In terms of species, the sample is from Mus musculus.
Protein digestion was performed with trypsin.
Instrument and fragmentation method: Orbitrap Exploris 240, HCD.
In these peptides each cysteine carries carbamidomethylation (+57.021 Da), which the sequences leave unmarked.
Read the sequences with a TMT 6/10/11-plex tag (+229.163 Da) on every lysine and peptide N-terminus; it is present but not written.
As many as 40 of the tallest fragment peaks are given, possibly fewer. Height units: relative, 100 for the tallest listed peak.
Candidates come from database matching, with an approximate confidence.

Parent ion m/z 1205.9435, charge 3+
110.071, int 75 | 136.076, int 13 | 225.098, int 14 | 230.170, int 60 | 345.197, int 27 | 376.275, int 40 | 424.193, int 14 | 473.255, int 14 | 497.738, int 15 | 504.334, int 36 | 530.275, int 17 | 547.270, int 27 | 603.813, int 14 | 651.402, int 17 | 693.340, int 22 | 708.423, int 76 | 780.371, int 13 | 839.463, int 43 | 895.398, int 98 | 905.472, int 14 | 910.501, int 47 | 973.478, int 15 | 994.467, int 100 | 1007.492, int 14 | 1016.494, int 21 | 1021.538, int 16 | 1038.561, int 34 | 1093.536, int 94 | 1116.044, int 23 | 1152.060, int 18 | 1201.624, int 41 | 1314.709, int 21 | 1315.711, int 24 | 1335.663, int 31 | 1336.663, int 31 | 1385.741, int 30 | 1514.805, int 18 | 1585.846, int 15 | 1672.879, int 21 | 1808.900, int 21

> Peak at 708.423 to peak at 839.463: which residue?
The gap comes to 131.040. The residue that fits is methionine (M), residue mass 131.040.

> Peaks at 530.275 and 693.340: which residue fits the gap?
It works out to 163.065, which fits tyrosine (Y) (residue mass 163.063).

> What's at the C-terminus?
K = lysine.

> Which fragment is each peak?
376.275	y1 +K
504.334	y2 +Q
651.402	y3 +F
708.423	y4 +G
839.463	y5 +M
910.501	y6 +A
1038.561	y7 +Q
1201.624	y8 +Y
1314.709	y9 +L
1385.741	y10 +A
345.197	b1 +D
473.255	b2 +Q
530.275	b3 +G
693.340	b4 +Y
780.371	b5 +S
895.398	b6 +D
994.467	b7 +V
1093.536	b8 +V
1335.663	b10 +LE
1016.494	b17^2
1116.044	b19^2 +AQ
1021.538	y7-17
1007.492	b17-18^2
225.098	internal HS
424.193	internal QHSA
110.071	imm(H)
136.076	imm(Y)
230.170	whole tag
1315.711	y9 isotope
1336.663	b10 isotope

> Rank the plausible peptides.
DQGYSDVVLETGSVQHSAQALYQAMGFQK
Chance of being right: 0.99

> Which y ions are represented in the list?
y1, y2, y3, y4, y5, y6, y7, y8, y9 and y10.